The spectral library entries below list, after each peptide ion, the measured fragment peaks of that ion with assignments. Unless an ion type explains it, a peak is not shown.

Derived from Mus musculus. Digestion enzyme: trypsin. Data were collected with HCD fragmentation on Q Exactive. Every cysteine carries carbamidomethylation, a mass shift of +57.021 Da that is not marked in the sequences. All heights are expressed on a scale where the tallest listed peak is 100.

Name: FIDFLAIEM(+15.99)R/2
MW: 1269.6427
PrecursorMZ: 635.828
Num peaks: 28
102.055 2 imm(E)
120.081 100 imm(F)
175.118 12 y1
201.123 2 internal ID-28
229.118 3 internal ID
233.164 91 a2
235.107 6 internal DF-28
258.155 11 y2-64
261.159 25 b2
263.101 9 internal DF
322.153 6 y2
332.196 2 internal FLA
376.186 48 b3
387.197 5 y3-64
447.222 8 internal DFLA
451.196 6 y3
495.260 6 a4
500.281 11 y4-64
523.255 3 b4
564.278 12 y4
571.319 39 y5-64
684.403 21 y6-64
748.400 13 y6
831.471 23 y7-64
895.467 8 y7
946.497 62 y8-64
1010.494 26 y8
1059.581 4 y9-64
Estimated probability: 99%

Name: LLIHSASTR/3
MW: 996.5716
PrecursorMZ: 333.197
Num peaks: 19
74.060 2 imm(T)
86.097 100 imm(L/I)
110.071 32 imm(H)
175.119 10 y1
199.180 19 a2
223.154 3 internal IH-28
225.097 4 internal HS
227.174 3 b2
251.150 8 internal IH
320.661 23 y6-18(2+)
329.666 34 y6(2+)
363.197 4 y3
364.233 2 internal LIH
377.203 5 y7-18(2+)
386.208 3 y7(2+)
434.236 6 y4
521.267 33 y5
640.313 2 y6-18
658.325 15 y6
Estimated probability: 99%

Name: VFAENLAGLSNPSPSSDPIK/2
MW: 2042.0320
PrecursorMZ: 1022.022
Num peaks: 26
200.138 9 internal NL-28
219.148 18 a2
228.134 13 internal NL
247.144 33 b2
315.129 12 internal AEN
318.180 12 b3
357.176 14 internal ENL
357.248 42 y3
387.150 11 internal PSSD
462.198 9 internal FAEN
544.240 13 b5-17
559.309 11 y5
561.267 14 b5
571.233 19 internal PSPSSD
657.324 16 b6-17
674.351 14 b6
728.358 9 b7-17
743.390 70 y7
745.381 12 b7
927.475 100 y9
1041.518 30 y10
1128.548 72 y11
1241.632 32 y12
1298.657 90 y13
1369.697 74 y14
1482.775 14 y15
Estimated probability: 99%

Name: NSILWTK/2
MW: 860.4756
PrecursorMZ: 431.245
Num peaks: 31
60.045 8 imm(S)
74.060 5 imm(T)
84.081 23 imm(K-17)
86.097 100 imm(L/I)
87.055 49 a1
129.102 23 y1-18
130.086 12 y1-17
147.112 28 y1
159.091 24 imm(W)
173.128 17 internal SI-28
174.087 32 a2
183.112 7 internal SI-18
184.071 9 b2-18
185.055 5 b2-17
201.123 13 internal SI
202.082 17 b2
230.149 11 y2-18
248.160 56 y2
272.175 6 internal LW-28
288.133 8 internal WT
297.155 9 b3-18
298.139 5 b3-17
300.170 11 internal LW
314.206 4 internal SIL
315.165 7 b3
401.218 5 internal LWT
434.239 43 y3
529.313 3 y4-18
547.323 51 y4
660.407 10 y5
747.439 5 y6
Estimated probability: 99%

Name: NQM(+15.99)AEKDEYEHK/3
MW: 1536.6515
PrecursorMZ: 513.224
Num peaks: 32
110.071 100 imm(H)
129.102 94 y1-18
130.086 26 y1-17
136.075 31 imm(Y)
147.112 33 y1
173.092 10 internal AE-28
191.084 8 internal M(+15.99)A-28
201.087 8 internal AE
219.079 7 internal M(+15.99)A
225.098 8 b2-18
226.082 25 b2-17
243.108 18 b2
249.097 11 internal EH-18
266.161 24 y2-18
267.108 14 internal EH
284.171 49 y2
288.641 7 y4(2+)
344.157 16 y5-18(2+)
348.122 7 internal M(+15.99)AE
395.202 13 y3-18
413.214 13 y3
530.239 8 y8-18(2+)
574.763 21 y9(2+)
576.276 24 y4
616.281 10 y10-64(2+)
648.278 8 y10(2+)
648.782 9 y10(2+) iso1
687.306 11 y5-18
705.318 12 y5
802.335 13 y6-18
820.343 29 y6
948.443 7 y7
Estimated probability: 99%